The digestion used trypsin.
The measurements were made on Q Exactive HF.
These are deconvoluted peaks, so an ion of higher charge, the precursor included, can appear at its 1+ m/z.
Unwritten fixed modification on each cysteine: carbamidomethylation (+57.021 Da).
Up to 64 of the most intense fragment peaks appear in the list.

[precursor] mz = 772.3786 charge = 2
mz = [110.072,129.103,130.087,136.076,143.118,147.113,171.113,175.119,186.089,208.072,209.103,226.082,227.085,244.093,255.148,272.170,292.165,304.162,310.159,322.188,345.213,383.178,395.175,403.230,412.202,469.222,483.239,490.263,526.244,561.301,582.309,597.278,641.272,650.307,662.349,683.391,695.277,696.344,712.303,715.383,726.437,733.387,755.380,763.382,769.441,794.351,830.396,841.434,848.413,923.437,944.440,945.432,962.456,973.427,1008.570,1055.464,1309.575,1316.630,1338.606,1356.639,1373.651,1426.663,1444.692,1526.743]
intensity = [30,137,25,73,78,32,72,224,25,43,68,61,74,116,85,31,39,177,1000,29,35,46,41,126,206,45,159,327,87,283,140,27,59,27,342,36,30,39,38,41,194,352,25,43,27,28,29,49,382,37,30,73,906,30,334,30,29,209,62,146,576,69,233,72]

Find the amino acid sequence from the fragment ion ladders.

Precursor at m/z 772.3786 and 2+, hence neutral mass 1542.743 Da.

Beginning at water plus a proton (19.018), read the y ions from the C-terminus:
y1 175.119: +156.101 = R
y2 304.162: +129.043 = E
y3 403.230: +99.068 = V
y4 490.263: +87.033 = S
y5 561.301: +71.038 = A
y6 662.349: +101.048 = T
y7 733.387: +71.038 = A
y8 848.413: +115.026 = D
y9 962.456: +114.043 = N
y10 1316.630: +354.174 = K(+226.08)
y11 1373.651: +57.021 = G
y12 1444.692: +71.041 = A
Remaining mass between the last y ion and MH+: 99.06 = V

In the b series, reading runs from the N-terminus and begins at a proton (1.007):
b2 171.113: +170.106 = maybe A + V, or G + L/I; order not shown
b(n) 582.309: +411.196 = a stretch of undetermined residues

The peptide matched here is VAGK[+226.0776]NDATASVER; its mass is calculated as 1542.746 Da.

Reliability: 0.90
Ion assignments:
mz,ion
175.119,y1
304.162,y2
403.230,y3
490.263,y4
561.301,y5
662.349,y6
733.387,y7
848.413,y8
962.456,y9
1316.630,y10
1373.651,y11
1444.692,y12
171.113,b2
582.309,b4
830.396,y8-H2O
944.440,y9-H2O
945.432,y9-NH3
650.307,y10-NH3^2
794.351,b6-NH3
143.118,a2
763.382,prec-H2O^2
412.202,GK[+226.0776] internal
469.222,K[+226.0776]N internal
483.239,AGK[+226.0776] internal
526.244,GK[+226.0776]N internal
641.272,GK[+226.0776]ND internal